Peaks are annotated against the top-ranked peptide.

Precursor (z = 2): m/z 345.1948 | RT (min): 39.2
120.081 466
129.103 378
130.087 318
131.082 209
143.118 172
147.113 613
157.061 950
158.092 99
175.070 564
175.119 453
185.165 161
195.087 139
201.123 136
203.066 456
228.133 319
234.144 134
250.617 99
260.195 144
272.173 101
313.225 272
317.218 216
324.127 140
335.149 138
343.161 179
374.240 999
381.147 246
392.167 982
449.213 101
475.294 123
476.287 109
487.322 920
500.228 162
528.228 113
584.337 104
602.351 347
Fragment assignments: y1 147.11, y2 260.20, y3 317.22, y4 374.24, y5 487.32, y6 602.35, b2 203.07, y1-H2O 129.10, y1-NH3 130.09, y6-H2O 584.34, a2 175.07, internal-LGG 228.13, internal-DLGG 343.16
Candidates:
#1 SDLGGIK, probability 0.99
Chemical formula: C29H52N8O11
Theoretical neutral mass: 688.3756 Da
Explained intensity: 50%
Backbone bonds with an ion: 6 of 6
From protein: Cathepsin D (Ctsd, P24268)
Location: 162-168
Protein's organism: Rattus norvegicus
Order taken from the database: none

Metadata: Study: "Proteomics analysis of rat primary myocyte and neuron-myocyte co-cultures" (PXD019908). Sampled organism(s): Rattus norvegicus. The sample: material: neonatal cardiomyocyte and sympathetic neuron co-culture cells; treatment: co-culture with sympathetic stellate neurons. Proteins were proteolysed with trypsin. Instrument = Q Exactive.